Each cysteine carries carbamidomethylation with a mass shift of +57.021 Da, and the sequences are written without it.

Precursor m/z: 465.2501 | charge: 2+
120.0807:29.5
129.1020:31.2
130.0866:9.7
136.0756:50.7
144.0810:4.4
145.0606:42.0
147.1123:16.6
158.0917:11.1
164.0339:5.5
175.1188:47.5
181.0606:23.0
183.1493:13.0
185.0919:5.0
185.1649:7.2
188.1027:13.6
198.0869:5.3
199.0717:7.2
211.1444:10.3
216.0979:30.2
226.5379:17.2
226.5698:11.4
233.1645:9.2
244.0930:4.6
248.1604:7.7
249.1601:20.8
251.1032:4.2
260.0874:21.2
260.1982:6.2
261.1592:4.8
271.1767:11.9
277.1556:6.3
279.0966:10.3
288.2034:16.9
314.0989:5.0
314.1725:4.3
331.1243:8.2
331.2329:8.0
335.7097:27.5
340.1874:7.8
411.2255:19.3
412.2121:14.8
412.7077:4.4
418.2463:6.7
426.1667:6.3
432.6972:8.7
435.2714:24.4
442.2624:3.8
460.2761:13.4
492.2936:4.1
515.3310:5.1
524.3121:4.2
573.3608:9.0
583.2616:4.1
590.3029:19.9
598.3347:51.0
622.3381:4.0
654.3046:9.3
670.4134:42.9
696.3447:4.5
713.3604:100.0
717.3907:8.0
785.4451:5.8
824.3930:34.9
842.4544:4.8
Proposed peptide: SGDPIEALK
Match confidence: secure, 99%
Modifications: none | Formula: C40H68N10O15 | Calculated monoisotopic mass: 928.4866 Da | Mass error: -1.0 ppm | Share of listed intensity explained: 28% | Bonds covered: 8 of 8 | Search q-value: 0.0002 | From protein: Uncharacterized protein (Ferpe_0214, H9UA22)
Annotation: {"670.4134": "y_6", "145.0606": "b_2", "129.1020": "y_1-H2O", "335.7097": "y_6²⁺", "260.0874": "b_3", "411.2255": "internal PIEA", "147.1123": "y_1", "460.2761": "y_4", "130.0866": "y_1-NH3", "573.3608": "y_5", "331.2329": "y_3", "340.1874": "internal PIE", "260.1982": "y_2", "785.4451": "y_7", "842.4544": "y_8", "314.1725": "internal IEA", "442.2624": "y_4-H2O"}
Likely also present: SQDYFIR, 2+, precursor 464.73. Ions: y_1 175.1188, b_2 216.0979, y_2 288.2034, b_3 331.1243, y_3 435.2714, y_4 598.3347, y_5 713.3604

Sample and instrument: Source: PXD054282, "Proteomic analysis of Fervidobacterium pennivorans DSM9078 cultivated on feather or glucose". The biological source of the sample is Fervidobacterium pennivorans DSM 9078. The sample: strain: DSM 9078; genome: CP003260. The protease here was trypsin. The peptides were measured on Orbitrap Exploris 480.